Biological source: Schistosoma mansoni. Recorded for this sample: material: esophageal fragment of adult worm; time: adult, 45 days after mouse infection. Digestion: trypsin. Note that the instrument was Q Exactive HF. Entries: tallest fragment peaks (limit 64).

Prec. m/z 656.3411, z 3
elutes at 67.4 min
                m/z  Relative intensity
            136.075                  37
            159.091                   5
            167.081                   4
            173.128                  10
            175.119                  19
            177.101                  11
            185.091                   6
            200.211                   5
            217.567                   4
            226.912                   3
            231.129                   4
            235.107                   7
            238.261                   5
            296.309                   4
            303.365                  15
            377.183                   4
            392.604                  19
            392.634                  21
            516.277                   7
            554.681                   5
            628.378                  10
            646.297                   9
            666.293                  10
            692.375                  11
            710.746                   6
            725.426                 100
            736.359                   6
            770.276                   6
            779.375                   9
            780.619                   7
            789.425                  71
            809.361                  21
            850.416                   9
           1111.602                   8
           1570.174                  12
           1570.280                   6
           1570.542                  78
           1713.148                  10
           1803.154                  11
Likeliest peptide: YAIC[Carbamidomethyl]SAIAATGVPSLVM[Oxidation]AR
Confidence: probable, 90%
Molecular formula: C85H143N23O26S2; Theoretical neutral mass: 1966.0016 Da; Bonds covered: 7 of 18; Measured neutral mass: 1966.001 Da; Order taken from the database: Y1-A2, I3-A6, A9-V12, S14-A18
Peak assignments: 136.08 -> Imm-Y; 175.12 -> y_1; 235.11 -> b_2; 628.38 -> y_6-CH4SO; 666.29 -> b_6; 692.38 -> y_6; 725.43 -> y_7-CH4SO; 779.38 -> b_7; 789.43 -> y_7; 850.42 -> b_8